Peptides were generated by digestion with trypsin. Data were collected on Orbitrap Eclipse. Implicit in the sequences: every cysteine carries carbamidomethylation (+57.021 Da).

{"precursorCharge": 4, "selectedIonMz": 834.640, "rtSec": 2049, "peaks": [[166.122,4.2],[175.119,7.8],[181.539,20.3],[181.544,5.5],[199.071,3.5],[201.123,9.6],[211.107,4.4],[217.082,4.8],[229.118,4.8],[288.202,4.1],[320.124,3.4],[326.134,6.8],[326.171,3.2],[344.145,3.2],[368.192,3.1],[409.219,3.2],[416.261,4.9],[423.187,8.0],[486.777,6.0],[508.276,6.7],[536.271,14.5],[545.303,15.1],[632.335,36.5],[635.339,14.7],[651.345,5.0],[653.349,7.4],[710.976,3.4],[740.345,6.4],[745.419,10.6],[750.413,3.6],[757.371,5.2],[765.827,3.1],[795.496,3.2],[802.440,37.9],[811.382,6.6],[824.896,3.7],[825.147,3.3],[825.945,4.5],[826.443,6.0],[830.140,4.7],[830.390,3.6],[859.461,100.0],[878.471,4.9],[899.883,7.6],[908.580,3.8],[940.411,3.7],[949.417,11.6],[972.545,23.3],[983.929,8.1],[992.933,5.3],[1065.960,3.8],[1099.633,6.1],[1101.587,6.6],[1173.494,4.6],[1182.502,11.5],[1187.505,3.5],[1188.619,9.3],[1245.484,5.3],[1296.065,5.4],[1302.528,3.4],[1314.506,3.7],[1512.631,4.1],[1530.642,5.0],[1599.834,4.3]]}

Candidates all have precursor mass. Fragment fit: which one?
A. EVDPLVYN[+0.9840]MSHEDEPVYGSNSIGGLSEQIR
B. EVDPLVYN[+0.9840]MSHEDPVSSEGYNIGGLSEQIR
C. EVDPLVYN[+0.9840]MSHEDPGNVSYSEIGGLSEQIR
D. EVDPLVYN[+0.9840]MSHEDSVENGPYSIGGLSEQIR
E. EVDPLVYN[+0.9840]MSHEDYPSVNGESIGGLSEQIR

The answer is EVDPLVYN[+0.9840]MSHEDPGNVSYSEIGGLSEQIR, option C. How many b and y ions does each candidate match? 17 for A, 17 for B, 22 for C, 17 for D and 18 for E.

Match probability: 85%
Peak identities: {"y1": 175.119, "int. SE-H2O": 199.071, "a2": 201.123, "b2-H2O": 211.107, "int. SE": 217.082, "b2": 229.118, "y2": 288.202, "b3-H2O": 326.134, "int. DPL": 326.171, "b3": 344.145, "int. PGNV": 368.192, "y3": 416.261, "b4-H2O": 423.187, "y9 2+": 486.777, "b5-H2O": 536.271, "y4": 545.303, "y5": 632.335, "b6-H2O": 635.339, "b6": 653.349, "y6": 745.419, "b13 2+": 765.827, "y7": 802.440, "precursor-H2O 4+": 830.140, "precursor-H2O 4+ 13C": 830.390, "y8": 859.461, "b16 2+": 899.883, "b17-H2O 2+": 940.411, "b17 2+": 949.417, "y9": 972.545, "b18-H2O 2+": 983.929, "b18 2+": 992.933, "y10": 1101.587, "b21-H2O 2+": 1173.494, "b21 2+": 1182.502, "y11": 1188.619, "b24 2+": 1296.065, "b13-H2O": 1512.631, "b13": 1530.642}